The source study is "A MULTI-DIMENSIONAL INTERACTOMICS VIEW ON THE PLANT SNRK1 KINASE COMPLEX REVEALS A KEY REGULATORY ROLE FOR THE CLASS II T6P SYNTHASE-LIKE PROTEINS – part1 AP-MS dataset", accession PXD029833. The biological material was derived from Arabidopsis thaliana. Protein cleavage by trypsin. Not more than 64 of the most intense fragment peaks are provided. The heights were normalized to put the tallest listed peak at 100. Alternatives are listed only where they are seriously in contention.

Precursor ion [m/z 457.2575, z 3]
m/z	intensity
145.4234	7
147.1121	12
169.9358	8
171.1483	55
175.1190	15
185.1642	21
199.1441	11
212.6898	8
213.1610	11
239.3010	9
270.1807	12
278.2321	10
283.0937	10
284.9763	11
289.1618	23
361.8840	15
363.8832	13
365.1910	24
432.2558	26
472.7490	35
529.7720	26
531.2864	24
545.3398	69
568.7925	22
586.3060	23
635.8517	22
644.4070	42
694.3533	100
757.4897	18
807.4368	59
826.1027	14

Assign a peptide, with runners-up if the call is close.
VVLNHLYIENR 0.99

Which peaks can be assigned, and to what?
{"a2": 171.1483, "y1": 175.1190, "int. VL-CO": 185.1642, "b2": 199.1441, "int. VL": 213.1610, "y2": 289.1618, "int. LNH": 365.1910, "y7++": 472.7490, "y8++": 529.7720, "y4": 531.2864, "y10++": 635.8517, "y5": 694.3533, "y6": 807.4368}

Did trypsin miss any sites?
No, none.

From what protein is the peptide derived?
SNF1-related protein kinase regulatory subunit beta-3 (KINB3, Q9ZUU8), residues 68 to 78.